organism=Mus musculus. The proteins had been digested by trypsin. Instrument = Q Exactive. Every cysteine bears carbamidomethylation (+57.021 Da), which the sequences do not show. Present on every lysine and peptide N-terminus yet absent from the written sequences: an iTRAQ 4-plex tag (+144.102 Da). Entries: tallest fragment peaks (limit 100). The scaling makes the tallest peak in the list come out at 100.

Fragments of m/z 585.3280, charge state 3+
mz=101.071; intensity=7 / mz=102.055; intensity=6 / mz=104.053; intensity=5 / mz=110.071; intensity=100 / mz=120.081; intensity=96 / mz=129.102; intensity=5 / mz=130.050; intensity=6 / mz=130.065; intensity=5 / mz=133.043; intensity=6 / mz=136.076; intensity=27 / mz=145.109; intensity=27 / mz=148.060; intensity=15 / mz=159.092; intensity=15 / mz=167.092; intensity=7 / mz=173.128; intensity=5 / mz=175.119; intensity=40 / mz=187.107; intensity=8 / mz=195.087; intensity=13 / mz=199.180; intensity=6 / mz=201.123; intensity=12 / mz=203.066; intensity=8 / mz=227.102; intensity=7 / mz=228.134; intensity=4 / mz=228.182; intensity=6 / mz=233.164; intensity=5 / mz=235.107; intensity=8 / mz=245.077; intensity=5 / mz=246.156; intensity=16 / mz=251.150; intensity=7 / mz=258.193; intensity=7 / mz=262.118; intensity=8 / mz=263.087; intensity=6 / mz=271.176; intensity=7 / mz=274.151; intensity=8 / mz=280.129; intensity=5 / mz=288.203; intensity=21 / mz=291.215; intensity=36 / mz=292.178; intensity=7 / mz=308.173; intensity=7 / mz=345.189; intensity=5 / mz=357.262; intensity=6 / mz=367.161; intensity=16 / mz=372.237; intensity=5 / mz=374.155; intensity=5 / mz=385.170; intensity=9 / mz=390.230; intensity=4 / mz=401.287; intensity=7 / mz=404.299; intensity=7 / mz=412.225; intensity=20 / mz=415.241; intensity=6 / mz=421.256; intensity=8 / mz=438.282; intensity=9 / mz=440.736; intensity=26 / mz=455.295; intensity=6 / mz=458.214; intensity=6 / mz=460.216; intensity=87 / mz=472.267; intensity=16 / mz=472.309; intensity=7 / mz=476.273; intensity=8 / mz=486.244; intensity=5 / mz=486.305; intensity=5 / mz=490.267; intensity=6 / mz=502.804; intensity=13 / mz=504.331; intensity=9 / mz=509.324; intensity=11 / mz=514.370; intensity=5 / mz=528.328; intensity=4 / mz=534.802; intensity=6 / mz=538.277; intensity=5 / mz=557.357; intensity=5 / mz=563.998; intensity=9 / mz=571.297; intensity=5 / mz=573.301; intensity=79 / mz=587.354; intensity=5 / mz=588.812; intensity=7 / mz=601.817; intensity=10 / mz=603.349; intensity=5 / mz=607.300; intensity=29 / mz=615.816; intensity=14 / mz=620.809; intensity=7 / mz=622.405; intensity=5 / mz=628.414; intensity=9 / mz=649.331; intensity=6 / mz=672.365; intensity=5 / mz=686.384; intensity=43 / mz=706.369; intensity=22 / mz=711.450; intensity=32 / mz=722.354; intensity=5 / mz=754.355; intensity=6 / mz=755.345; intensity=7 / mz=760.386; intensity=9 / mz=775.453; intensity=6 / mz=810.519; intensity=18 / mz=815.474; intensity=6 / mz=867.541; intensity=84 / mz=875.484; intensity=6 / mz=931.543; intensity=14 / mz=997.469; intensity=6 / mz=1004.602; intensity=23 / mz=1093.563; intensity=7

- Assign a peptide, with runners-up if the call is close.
  - EADIIHGVM(+15.99)NLLIR (firm, 99%)

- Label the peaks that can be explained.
  175.119 is y(1)+; 288.203 is y(2)+; 401.287 is y(3)+; 514.370 is y(4)+; 628.414 is y(5)+; 775.453 is y(6)+; 931.543 is y(8)+; 534.802 is y(9)++; 274.151 is b(1)+; 345.189 is b(2)+; 460.216 is b(3)+; 573.301 is b(4)+; 686.384 is b(5)+; 412.225 is b(6)++; 440.736 is b(7)++; 490.267 is b(8)++; 620.809 is b(10)++; 271.176 is y(2)-NH3+; 711.450 is y(6)-CH4SO+; 810.519 is y(7)-CH4SO+; 867.541 is y(8)-CH4SO+; 1004.602 is y(9)-CH4SO+; 502.804 is y(9)-CH4SO++; 246.156 is a(1)+; 563.998 is parent-CH4SO+++; 308.173 is int(IHG); 421.256 is int(IIHG); 102.055 is imm E; 104.053 is imm M; 110.071 is imm H; 145.109 is tag ion